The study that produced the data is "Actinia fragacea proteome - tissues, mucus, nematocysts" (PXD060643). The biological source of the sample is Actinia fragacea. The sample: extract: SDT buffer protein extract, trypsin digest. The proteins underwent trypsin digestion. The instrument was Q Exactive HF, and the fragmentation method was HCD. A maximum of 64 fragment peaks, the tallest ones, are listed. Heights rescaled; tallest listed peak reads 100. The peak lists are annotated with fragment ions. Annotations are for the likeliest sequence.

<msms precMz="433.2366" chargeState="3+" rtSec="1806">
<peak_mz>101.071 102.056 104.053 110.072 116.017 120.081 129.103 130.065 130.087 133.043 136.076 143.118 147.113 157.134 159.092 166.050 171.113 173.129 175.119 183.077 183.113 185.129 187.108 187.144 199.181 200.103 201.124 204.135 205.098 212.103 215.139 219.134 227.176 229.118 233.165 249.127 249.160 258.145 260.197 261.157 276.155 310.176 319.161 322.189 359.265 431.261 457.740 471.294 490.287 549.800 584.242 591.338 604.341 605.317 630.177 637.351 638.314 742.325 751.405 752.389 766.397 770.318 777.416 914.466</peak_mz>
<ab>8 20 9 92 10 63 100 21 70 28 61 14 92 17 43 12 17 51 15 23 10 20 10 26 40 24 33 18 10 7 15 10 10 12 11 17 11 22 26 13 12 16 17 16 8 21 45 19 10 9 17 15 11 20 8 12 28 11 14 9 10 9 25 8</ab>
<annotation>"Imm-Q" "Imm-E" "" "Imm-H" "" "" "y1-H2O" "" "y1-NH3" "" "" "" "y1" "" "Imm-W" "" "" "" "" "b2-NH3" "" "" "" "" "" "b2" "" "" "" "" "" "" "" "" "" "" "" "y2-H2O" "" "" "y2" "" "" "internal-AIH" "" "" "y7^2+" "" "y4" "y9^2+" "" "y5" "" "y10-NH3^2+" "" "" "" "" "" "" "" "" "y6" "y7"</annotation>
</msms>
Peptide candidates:
1) AQAIHWTTLEK, 99%
Modified residues: none
Molecular formula: C59H92N16O17
Mass error: +4.1 ppm
Share of listed intensity explained: 44%
Cleavages seen: 7 of 10
Order not fixed by the main ion series: A1-Q2, A3-I4, T8-L9